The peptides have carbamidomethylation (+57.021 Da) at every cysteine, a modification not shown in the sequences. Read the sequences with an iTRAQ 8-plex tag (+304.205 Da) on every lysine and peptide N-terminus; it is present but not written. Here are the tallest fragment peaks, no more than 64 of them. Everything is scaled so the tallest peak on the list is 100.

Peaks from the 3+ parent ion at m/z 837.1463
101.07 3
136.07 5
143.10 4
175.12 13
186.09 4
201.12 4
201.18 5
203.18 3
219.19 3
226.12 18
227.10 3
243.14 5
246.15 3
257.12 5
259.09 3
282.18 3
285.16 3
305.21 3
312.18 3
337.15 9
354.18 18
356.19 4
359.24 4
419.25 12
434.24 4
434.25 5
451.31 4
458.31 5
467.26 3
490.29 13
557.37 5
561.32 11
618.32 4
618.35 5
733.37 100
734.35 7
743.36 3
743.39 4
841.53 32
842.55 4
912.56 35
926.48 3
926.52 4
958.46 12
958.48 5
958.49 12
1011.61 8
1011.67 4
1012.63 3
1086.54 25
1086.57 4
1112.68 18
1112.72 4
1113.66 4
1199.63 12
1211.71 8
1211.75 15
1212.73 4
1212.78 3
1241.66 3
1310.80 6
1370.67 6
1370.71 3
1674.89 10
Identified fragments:
y(1) +R	175.12
y(2) +A	246.15
y(3) +L	359.24
y(4) +V	458.31
y(5) +V	557.37
y(8) +GQV	841.53
y(9) +A	912.56
y(10) +V	1011.61
y(11) +T	1112.68
y(12) +V	1211.75
y(13) +V	1310.80
b(1) +N	419.25
b(2) +A	490.29
b(3) +A	561.32
b(4) +G	618.35
b(5) +D	733.37
b(7) +PQ	958.49
b(8) +Q	1086.54
b(9) +L	1199.63
GQ internal	186.09
VT internal	201.12
PQ internal	226.12
QQ internal	257.12
GQV internal	285.16
PQQ internal	354.18
VAGQ internal	356.19
PQQL internal	467.26
imm Q	101.07
ID: NAAGDPQQLVVTVAGQVVVLAR, probability 99%
Modified residues: only the fixed ones | Elemental formula: C103[13C]7H189N32[15N]O33 | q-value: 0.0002 | Species: Felis catus | Order taken from the database: P6-Q7, G15-V17

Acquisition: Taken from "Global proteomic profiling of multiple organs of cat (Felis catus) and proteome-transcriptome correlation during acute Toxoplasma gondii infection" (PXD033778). Source species: Felis catus. Sample details: time: 7 days post-infection. The protease here was trypsin. Recorded on TripleTOF 5600.